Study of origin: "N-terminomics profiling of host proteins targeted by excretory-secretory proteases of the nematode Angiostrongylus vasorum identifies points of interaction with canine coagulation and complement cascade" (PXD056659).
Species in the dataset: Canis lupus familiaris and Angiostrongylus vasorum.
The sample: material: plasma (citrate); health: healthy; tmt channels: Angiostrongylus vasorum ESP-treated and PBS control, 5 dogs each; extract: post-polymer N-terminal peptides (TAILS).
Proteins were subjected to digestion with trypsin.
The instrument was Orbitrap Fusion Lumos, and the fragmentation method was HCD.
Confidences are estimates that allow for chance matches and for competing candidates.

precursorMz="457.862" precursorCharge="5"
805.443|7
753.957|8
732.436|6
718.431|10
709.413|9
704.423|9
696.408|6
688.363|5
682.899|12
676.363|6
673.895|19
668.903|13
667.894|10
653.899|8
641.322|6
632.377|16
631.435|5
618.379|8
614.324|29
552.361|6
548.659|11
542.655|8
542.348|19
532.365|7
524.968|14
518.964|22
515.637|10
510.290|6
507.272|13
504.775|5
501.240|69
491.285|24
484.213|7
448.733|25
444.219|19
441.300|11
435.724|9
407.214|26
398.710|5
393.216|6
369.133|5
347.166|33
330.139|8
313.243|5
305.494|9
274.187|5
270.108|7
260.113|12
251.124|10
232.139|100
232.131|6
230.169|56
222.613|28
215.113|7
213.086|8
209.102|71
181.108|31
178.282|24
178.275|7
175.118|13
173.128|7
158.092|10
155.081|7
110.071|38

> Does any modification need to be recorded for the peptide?
Yes, the peptide bears carbamidomethylation on C3, a TMT 6/10/11-plex tag on K5 and a TMT 6/10/11-plex tag on K9.

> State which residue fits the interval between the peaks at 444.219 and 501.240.
The peaks are 57.021 apart, matching glycine (G) with residue mass 57.021.

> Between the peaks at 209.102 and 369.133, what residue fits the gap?
Observed difference: 160.031. Matching residue: cysteine (C) with carbamidomethylation. Residue mass: 160.031.

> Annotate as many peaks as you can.
175.118 -> y1 +R | 232.139 -> y2 +G | 347.166 -> y3 +D | 444.219 -> y4 +P | 222.613 -> y4++ | 501.240 -> y5 +G | 251.124 -> y5++ | 614.324 -> y6 +I | 209.102 -> b2 +HA | 369.133 -> b3 +C(cam) | 407.214 -> b5++ +SK(tmt) | 305.494 -> b6+++ +T | 507.272 -> b7++ +V | 491.285 -> b9+++ +TK(tmt) | 524.968 -> b10+++ +T | 158.092 -> y1-NH3 | 215.113 -> y2-NH3 | 330.139 -> y3-NH3 | 484.213 -> y5-NH3 | 448.733 -> b6-H2O++ | 181.108 -> a2 | 155.081 -> internal GP | 213.086 -> internal PD | 270.108 -> internal GPD | 676.363 -> internal AC(cam)SK(tmt) | 110.071 -> imm H | 230.169 -> tag ion

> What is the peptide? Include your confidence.
HAC(cam)SK(tmt)TVTK(tmt)TVIGPDGR 99%

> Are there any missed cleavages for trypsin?
Yes; the enzyme missed 2, after K5 and K9.

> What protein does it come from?
Fibrinogen A-alpha-chain (Q28243, Canis lupus), residues 316 to 332; the same sequence is also encoded elsewhere (other genes: 1).

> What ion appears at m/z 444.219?
Ion: y4. m/z: 444.219. Corresponds to the last 4 residues (PDGR), charge 1+.

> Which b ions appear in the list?
b2, b3, b5, b6, b7, b9 and b10.